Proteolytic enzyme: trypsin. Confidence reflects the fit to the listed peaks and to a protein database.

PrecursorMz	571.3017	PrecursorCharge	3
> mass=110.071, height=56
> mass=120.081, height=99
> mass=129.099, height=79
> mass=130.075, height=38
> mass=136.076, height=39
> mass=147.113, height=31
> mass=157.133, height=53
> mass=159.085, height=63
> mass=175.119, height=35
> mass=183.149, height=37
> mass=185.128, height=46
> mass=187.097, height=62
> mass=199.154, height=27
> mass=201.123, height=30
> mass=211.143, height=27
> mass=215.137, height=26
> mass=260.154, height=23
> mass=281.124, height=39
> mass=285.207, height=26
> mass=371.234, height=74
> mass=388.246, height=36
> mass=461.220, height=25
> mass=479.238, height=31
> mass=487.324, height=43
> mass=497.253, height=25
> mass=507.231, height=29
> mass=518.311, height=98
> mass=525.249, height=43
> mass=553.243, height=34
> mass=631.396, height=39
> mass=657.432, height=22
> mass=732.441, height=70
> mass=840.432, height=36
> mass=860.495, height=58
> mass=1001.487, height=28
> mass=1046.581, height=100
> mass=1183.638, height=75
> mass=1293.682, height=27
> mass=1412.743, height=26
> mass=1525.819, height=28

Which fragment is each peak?
110.071  imm H
120.081  imm F
175.119  y1
215.137  int(LT)
371.234  y3
518.311  y4
631.396  y5
732.441  y6
860.495  y7
1046.581  y8
1183.638  y9
1293.682  y10-H2O
1412.743  y11
1525.819  y12

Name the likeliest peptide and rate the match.
ADLTQHWQTIFPVR
Posterior probability: 0.99

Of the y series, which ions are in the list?
y1, y3, y4, y5, y6, y7, y8, y9, y11 and y12.

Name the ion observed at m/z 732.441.
At m/z 732.441 the ion is y6, which denotes the last 6 residues (TIFPVR), charge 1+.

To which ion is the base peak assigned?
m/z 1046.581 is assigned as y8, that is, the last 8 residues (WQTIFPVR), charge 1+.

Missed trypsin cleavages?
Count: 0.